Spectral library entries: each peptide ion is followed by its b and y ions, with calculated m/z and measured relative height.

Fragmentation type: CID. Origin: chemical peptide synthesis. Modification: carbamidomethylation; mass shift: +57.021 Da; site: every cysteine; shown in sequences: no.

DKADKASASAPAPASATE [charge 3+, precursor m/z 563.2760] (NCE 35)
> 720.360=100 [b16^2+]
> 770.884=100 [b17^2+]
> 473.235=78 [b10^2+]
> 641.325=32 [b14^2+]
> 249.108=28 [y2]
> 575.267=26 [y6]
> 684.841=18 [b15^2+]
> 945.464=15 [b10]
> 557.280=13 [b12^2+]
> 430.193=9 [b4]
> 437.717=7 [b9^2+]
> 743.357=7 [y8]
> 478.214=7 [y5]
> 521.762=6 [b11^2+]
> 407.177=5 [y4]
> 394.201=4 [b8^2+]
> 787.394=4 [b8]
> 244.129=3 [b2]
> 320.145=3 [y3]
> 629.325=3 [b6]
> 605.807=3 [b13^2+]
> 814.394=2 [y9]
> 558.288=2 [b5]
> 874.427=2 [b9]
> 315.166=2 [b3]
> 722.849=1 [y16^2+]
> 716.357=1 [b7]
> 358.682=1 [b7^2+]
> 1113.553=1 [b12]
> 646.304=1 [y7]
> 687.331=1 [y15^2+]
> 901.426=1 [y10]
> 972.463=1 [y11]
> 786.897=1 [y17^2+]
> 1042.516=1 [b11]

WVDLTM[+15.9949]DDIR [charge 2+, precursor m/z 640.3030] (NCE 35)
> 994.451=100 [y8]
> 766.340=35 [y6]
> 286.155=17 [b2]
> 665.292=15 [y5]
> 879.424=15 [y7]
> 401.182=10 [b3]
> 288.203=8 [y2]
> 514.266=7 [b4]
> 992.403=7 [b8]
> 518.257=7 [y4]
> 615.314=5 [b5]
> 1093.519=4 [y9]
> 403.230=4 [y3]
> 497.729=3 [y8^2+]
> 1105.487=3 [b9]
> 877.376=2 [b7]
> 547.263=2 [y9^2+]
> 762.349=1 [b6]
> 383.674=1 [y6^2+]
> 440.216=1 [y7^2+]
> 333.150=1 [y5^2+]

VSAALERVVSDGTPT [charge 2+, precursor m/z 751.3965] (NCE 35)
> 1285.675=100 [b13]
> 925.547=98 [b9]
> 676.315=94 [y7]
> 577.246=70 [y6]
> 1012.579=48 [b10]
> 691.867=27 [b14^2+]
> 1184.627=22 [b12]
> 490.214=17 [y5]
> 643.341=16 [b13^2+]
> 217.118=15 [y2]
> 826.478=14 [b8]
> 318.166=8 [y3]
> 727.410=8 [b7]
> 931.484=7 [y9]
> 658.346=6 [y13^2+]
> 1060.527=5 [y10]
> 775.383=4 [y8]
> 571.309=4 [b6]
> 1127.605=4 [b11]
> 1173.611=3 [y11]
> 442.266=2 [b5]
> 622.828=2 [y12^2+]
> 564.306=2 [b11^2+]
> 587.309=2 [y11^2+]
> 463.277=1 [b9^2+]
> 329.182=1 [b4]
> 530.767=1 [y10^2+]
> 375.187=1 [y4]
> 1244.648=1 [y12]
> 258.145=1 [b3]
> 466.246=1 [y9^2+]
> 364.208=1 [b7^2+]
> 1382.727=1 [b14]
> 1315.685=1 [y13]

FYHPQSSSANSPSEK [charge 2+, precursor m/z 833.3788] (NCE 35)
> 1218.560=100 [y12]
> 678.313=38 [y13^2+]
> 448.198=34 [b3]
> 609.784=11 [y12^2+]
> 1206.517=10 [b11]
> 993.448=9 [y10]
> 460.240=6 [y4]
> 1121.507=5 [y11]
> 906.416=4 [y9]
> 760.326=4 [b14^2+]
> 760.341=4 [b6]
> 661.315=4 [y6]
> 1119.485=3 [b10]
> 547.272=3 [y5]
> 819.384=3 [y8]
> 673.309=3 [b5]
> 1519.645=2 [b14]
> 759.845=2 [y14^2+]
> 732.352=2 [y7]
> 1005.442=2 [b9]
> 1355.619=2 [y13]
> 363.187=1 [y3]
> 847.373=1 [b7]
> 934.405=1 [b8]
> 1390.602=1 [b13]
> 311.139=1 [b2]
> 652.289=1 [b12^2+]
> 1303.570=1 [b12]
> 276.155=1 [y2]
> 695.805=1 [b13^2+]
> 545.251=1 [b4]
> 424.190=1 [b7^2+]
> 603.762=1 [b11^2+]
> 503.225=1 [b9^2+]
> 497.228=1 [y10^2+]
> 561.257=1 [y11^2+]
> 410.196=1 [y8^2+]

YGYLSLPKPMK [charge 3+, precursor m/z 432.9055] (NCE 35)
> 567.323=100 [y10^2+]
> 538.812=100 [y9^2+]
> 457.281=26 [y8^2+]
> 600.354=20 [y5]
> 221.092=14 [b2]
> 400.739=12 [y7^2+]
> 584.271=10 [b5]
> 300.681=9 [y5^2+]
> 357.223=9 [y6^2+]
> 800.470=9 [y7]
> 375.206=7 [y3]
> 384.155=6 [b3]
> 147.113=4 [y1]
> 510.282=3 [b9^2+]
> 713.438=2 [y6]
> 497.239=2 [b4]
> 697.356=1 [b6]
> 503.301=1 [y4]
> 278.153=1 [y2]
> 913.554=1 [y8]
> 461.755=1 [b8^2+]
> 188.107=1 [y3^2+]
> 252.154=1 [y4^2+]
> 794.408=1 [b7]
> 922.503=1 [b8]
> 1019.556=1 [b9]

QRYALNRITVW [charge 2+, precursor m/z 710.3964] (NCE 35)
> 608.352=100 [b10^2+]
> 674.398=32 [y5]
> 646.367=28 [y10^2+]
> 1135.626=14 [y9]
> 788.441=11 [y6]
> 972.562=10 [y8]
> 568.317=10 [y9^2+]
> 632.352=9 [b5]
> 1215.696=8 [b10]
> 508.293=8 [b8^2+]
> 558.817=8 [b9^2+]
> 746.394=8 [b6]
> 518.297=7 [y4]
> 519.267=6 [b4]
> 451.266=5 [y7^2+]
> 901.525=5 [y7]
> 448.230=5 [b3]
> 1015.580=4 [b8]
> 902.495=4 [b7]
> 285.167=3 [b2]
> 405.213=2 [y3]
> 304.166=2 [y2]
> 1291.727=2 [y10]
> 205.097=2 [y1]
> 1116.627=2 [b9]

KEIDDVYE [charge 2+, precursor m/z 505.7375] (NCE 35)
> 863.415=100 [b7]
> 700.351=85 [b6]
> 311.124=56 [y2]
> 148.060=10 [y1]
> 432.211=9 [b7^2+]
> 371.229=7 [b3]
> 640.246=5 [y5]
> 601.283=5 [b5]
> 486.256=4 [b4]
> 410.192=3 [y3]
> 525.219=2 [y4]
> 753.330=2 [y6]
> 258.145=1 [b2]
> 350.679=1 [b6^2+]
> 882.373=1 [y7]
> 301.145=1 [b5^2+]